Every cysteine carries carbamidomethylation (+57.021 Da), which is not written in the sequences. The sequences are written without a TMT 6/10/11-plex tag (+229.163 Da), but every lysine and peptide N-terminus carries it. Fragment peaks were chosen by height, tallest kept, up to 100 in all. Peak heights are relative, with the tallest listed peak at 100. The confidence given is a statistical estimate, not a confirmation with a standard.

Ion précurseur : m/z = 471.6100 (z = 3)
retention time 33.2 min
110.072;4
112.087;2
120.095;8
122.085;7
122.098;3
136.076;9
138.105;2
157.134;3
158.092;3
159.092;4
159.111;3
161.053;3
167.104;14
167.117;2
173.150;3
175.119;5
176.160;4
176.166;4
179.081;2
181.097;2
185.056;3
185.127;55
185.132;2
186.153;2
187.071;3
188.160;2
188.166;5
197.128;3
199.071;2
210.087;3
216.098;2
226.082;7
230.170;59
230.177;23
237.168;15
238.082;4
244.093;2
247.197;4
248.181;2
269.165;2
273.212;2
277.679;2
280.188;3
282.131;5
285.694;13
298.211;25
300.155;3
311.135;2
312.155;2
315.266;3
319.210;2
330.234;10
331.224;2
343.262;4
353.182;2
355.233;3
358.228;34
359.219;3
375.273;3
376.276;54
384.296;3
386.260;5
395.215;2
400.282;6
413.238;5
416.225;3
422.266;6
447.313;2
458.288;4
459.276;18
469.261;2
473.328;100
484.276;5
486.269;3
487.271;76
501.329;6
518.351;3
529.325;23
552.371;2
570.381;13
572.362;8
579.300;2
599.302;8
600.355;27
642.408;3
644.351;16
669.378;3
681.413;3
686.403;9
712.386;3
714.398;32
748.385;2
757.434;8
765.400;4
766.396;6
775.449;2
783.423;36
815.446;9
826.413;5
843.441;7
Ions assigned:
376.276 → y(1) +K
473.328 → y(2) +P
237.168 → y(2) 2+
570.381 → y(3) +P
285.694 → y(3) 2+
358.228 → b(1) +Q
487.271 → b(2) +E
600.355 → b(3) +L
714.398 → b(4) +N
843.441 → b(5) +E
552.371 → y(3)-H2O
681.413 → y(4)-H2O
469.261 → b(2)-H2O
826.413 → b(5)-NH3
330.234 → a(1)
459.276 → a(2)
572.362 → a(3)
686.403 → a(4)
815.446 → a(5)
216.098 → int. NE-CO
226.082 → int. NE-H2O
244.093 → int. NE
230.170 → whole tag
ID: QELNEPPK
Estimated confidence: very strong, 99%
Modified residues: only the fixed ones | Chemical formula: C57[13C]8H107N13[15N]2O19 | Calculated mass: 1411.8077 Da | Mass error: +0.4 ppm | Share of listed intensity explained: 54% | Cleavages seen: 7 of 7 | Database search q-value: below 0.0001 | Source protein: PDZ and LIM domain protein 1 (PDLIM1, O00151) | Organism: Homo sapiens

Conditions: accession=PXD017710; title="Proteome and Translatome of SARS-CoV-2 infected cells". This sample is of Homo sapiens origin. Conditions of this sample: run type: fraction series; material: cells; fraction: 2. The peptides come from proteins digested with trypsin. Note that the data were acquired on Q Exactive HF with HCD fragmentation.